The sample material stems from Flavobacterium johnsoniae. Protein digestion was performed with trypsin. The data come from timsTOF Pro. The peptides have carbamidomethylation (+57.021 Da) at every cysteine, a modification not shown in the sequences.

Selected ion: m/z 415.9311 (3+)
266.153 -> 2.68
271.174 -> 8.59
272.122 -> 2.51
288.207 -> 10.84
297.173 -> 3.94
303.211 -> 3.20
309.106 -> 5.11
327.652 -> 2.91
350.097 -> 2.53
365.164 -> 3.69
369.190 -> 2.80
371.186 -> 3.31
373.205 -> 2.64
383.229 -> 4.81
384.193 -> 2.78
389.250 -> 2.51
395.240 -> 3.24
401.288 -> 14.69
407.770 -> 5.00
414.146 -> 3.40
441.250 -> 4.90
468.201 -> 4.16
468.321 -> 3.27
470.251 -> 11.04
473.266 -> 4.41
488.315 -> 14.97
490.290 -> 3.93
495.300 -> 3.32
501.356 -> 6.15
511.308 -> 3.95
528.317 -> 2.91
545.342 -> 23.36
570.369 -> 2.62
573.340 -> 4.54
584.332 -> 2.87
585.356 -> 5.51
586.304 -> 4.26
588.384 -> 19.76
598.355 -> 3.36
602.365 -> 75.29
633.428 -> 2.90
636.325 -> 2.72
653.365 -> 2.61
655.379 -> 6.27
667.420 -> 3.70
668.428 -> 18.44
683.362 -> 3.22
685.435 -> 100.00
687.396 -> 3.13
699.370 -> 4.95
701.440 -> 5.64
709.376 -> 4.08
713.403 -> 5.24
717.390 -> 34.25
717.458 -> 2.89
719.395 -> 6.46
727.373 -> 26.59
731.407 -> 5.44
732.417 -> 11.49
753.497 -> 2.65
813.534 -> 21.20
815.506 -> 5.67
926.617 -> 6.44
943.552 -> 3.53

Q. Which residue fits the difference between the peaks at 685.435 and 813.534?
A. That is a gap of 128.099, so it matches lysine (K) (residue mass 128.095).

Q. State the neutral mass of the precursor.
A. The expression (m/z − 1.00728) × 3 evaluates to 1244.771 Da.

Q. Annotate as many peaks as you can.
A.
  685.435 y6
  813.534 y7
  588.384 y5
  926.617 y8
  501.356 y4
  383.229 int(PSVV)
  667.420 y6-H2O
  943.552 b9
  303.211 y2
  570.369 y5-H2O

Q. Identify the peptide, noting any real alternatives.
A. TAFIKPSVVKR
Conf.: firm, 99%
Next best: none
Likely co-fragmented peptide: VAGVNITR [z=2] - y3 389.250, b5 441.250, y5 602.365, b7 655.379